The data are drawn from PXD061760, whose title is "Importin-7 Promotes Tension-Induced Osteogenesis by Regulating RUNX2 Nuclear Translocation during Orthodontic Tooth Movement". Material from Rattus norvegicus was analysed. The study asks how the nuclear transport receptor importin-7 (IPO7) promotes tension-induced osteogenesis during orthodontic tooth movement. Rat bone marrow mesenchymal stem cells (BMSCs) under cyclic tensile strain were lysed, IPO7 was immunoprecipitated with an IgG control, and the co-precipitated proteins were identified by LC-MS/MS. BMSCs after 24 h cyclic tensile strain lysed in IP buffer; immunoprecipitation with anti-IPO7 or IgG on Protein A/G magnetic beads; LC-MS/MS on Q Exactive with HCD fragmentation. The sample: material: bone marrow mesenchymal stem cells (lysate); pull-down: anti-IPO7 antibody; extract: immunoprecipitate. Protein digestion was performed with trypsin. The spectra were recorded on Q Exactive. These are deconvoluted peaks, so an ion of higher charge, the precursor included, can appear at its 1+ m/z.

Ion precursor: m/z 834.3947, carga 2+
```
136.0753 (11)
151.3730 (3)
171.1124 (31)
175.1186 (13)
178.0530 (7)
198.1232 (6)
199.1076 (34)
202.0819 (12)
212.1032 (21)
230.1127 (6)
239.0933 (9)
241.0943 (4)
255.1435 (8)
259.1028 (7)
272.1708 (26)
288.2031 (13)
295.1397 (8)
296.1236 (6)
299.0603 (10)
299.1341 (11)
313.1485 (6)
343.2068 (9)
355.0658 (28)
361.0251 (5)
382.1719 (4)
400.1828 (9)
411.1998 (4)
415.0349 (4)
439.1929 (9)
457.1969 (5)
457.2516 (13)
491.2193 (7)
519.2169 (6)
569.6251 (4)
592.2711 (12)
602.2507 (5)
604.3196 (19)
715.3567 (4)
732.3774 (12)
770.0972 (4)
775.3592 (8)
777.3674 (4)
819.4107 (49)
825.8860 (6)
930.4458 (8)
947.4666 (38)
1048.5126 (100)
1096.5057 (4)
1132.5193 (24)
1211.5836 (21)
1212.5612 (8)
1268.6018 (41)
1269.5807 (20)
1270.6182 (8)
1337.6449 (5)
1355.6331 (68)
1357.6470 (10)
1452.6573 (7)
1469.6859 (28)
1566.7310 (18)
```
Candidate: TPNSGYTQSQFNAPR (99%)
Modifications: none
Elemental formula: C71H106N22O25
Monoisotopic mass: 1666.7699 Da
Precursor mass error: +2.9 ppm
Bonds covered: 14 of 14
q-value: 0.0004
Organism: Rattus norvegicus
Measured neutral mass: 1666.775 Da
Cleavage: one end was not made by the enzyme
Order not fixed by the main ion series: none
What each peak is:
136.0753 → immonium Y
171.1124 → a2
175.1186 → y1
199.1076 → b2
202.0819 → int(NS)
212.1032 → int(PN)
230.1127 → int(TQ)
241.0943 → int(NSG-H2O)
255.1435 → y2-NH3
259.1028 → int(NSG)
272.1708 → y2
295.1397 → b3-H2O
296.1236 → b3-NH3
299.1341 → int(PNS)
313.1485 → b3
343.2068 → y3
382.1719 → b4-H2O
400.1828 → b4
439.1929 → b5-H2O
457.2516 → y4
519.2169 → int(PNSGY)
602.2507 → b6-H2O
604.3196 → y5
715.3567 → y6-NH3
732.3774 → y6
775.3592 → y14-NH3²⁺
819.4107 → y7
825.8860 → precursor-NH3²⁺
930.4458 → y8-NH3
947.4666 → y8
1048.5126 → y9
1211.5836 → y10
1268.6018 → y11
1355.6331 → y12
1452.6573 → y13-NH3
1469.6859 → y13
1566.7310 → y14